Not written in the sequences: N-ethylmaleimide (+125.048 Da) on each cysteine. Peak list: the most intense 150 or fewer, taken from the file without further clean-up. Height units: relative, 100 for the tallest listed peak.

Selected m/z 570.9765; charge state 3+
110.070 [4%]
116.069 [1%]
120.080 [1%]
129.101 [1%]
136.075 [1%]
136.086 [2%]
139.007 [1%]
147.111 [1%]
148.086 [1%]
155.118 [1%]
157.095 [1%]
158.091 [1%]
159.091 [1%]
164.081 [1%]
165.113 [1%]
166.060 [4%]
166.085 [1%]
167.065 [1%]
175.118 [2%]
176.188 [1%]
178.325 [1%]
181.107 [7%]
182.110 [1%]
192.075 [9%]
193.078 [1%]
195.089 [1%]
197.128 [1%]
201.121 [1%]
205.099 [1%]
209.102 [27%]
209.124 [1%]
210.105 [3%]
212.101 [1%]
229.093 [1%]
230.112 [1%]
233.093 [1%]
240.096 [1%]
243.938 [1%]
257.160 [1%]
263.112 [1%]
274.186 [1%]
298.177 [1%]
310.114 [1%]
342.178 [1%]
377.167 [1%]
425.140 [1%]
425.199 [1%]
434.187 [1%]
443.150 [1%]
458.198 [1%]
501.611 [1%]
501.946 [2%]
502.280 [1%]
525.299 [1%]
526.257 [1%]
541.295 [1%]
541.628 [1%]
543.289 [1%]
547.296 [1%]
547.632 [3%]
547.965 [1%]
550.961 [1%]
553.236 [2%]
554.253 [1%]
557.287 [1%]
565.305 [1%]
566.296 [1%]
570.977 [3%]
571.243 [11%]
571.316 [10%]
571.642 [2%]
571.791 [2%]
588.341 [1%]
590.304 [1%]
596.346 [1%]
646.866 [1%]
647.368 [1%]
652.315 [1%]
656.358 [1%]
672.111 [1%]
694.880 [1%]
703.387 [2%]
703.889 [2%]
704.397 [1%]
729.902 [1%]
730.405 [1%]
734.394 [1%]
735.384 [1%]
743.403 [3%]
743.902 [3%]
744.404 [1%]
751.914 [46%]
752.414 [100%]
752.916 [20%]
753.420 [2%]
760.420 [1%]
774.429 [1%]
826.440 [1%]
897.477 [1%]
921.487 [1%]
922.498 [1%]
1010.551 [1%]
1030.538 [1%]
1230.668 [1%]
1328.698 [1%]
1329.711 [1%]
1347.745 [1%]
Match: AHPNTLRFWNTVVR (toss-up)
Neutral mass: 1709.908 Da
Peak assignments: 751.914 -> y12^2+, 209.102 -> b2, 181.107 -> a2, 110.070 -> imm H, 743.902 -> y12-17^2+ M+1, 210.105 -> b2 M+1, 743.403 -> y12-17^2+, 570.977 -> p^3+, 703.889 -> y11^2+ M+1, 175.118 -> y1, 703.387 -> y11^2+, 547.296 -> y13^3+, 744.404 -> y12-17^2+ M+2, 182.110 -> a2 M+1, 212.101 -> int(PN), 501.611 -> y12^3+, 588.341 -> y5, 565.305 -> p-17^3+, 922.498 -> y7 M+1, 120.080 -> imm F, 921.487 -> y7, 159.091 -> imm W, 704.397 -> y11^2+ M+2, 158.091 -> y1-17, 694.880 -> y11-17^2+, 274.186 -> y2, 774.429 -> y6, 201.121 -> int(TV), 257.160 -> y2-17

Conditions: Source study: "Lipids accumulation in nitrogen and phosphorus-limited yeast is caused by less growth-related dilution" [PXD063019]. Species in the dataset: Yarrowia lipolytica and Rhodotorula toruloides. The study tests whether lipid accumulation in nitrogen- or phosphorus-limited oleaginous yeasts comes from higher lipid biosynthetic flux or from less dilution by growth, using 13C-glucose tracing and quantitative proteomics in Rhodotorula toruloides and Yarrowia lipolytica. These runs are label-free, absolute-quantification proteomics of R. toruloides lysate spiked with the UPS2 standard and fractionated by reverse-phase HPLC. The sample: strain: IFO0880; material: cells; method: label-free data-dependent acquisition, Orbitrap Fusion Lumos. Cleaved with trypsin. Ion dissociation was performed by HCD.